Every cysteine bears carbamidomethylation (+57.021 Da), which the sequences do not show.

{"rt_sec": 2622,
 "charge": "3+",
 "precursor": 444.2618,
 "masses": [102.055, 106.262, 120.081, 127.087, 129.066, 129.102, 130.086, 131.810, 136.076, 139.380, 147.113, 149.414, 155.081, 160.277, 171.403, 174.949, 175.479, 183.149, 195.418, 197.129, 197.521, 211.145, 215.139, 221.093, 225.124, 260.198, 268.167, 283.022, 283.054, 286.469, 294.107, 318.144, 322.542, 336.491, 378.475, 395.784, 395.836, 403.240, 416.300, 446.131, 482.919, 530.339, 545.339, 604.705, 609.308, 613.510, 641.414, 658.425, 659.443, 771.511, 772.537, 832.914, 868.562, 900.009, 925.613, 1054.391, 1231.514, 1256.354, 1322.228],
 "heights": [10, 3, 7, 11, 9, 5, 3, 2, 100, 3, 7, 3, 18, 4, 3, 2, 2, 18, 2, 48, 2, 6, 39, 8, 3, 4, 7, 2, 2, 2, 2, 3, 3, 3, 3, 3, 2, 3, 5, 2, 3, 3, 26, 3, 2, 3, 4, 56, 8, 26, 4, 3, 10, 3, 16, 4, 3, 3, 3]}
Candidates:
1. EIYGPILERIK (confidence 99%)
Calculated monoisotopic mass: 1329.7656 Da
Mass error: -1.6 ppm
Matched intensity: 67%
Backbone bonds with an ion: 7 of 10
Protein match: Alpha-aminoadipic semialdehyde synthase, mitochondrial (AASS, Q9UDR5)
Residues: 902-912
Species: Homo sapiens
Neutral mass: 1329.764 Da
Order taken from the database: E1-G4
Ions assigned: 136.076 Y immonium; 658.425 y5; 215.139 a2; 545.339 y4; 771.511 y6; 155.081 int(GP); 183.149 int(PI-CO); 127.087 int(GP-CO); 868.562 y7; 102.055 a1; 221.093 int(YG); 268.167 int(GPI); 147.113 y1; 211.145 int(PI); 129.102 y1-H2O; 416.300 y3; 260.198 y2; 225.124 b2-H2O; 318.144 int(YGP); 130.086 y1-NH3

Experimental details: Sample from Homo sapiens. The proteins had been digested by trypsin. Fragmentation method: HCD.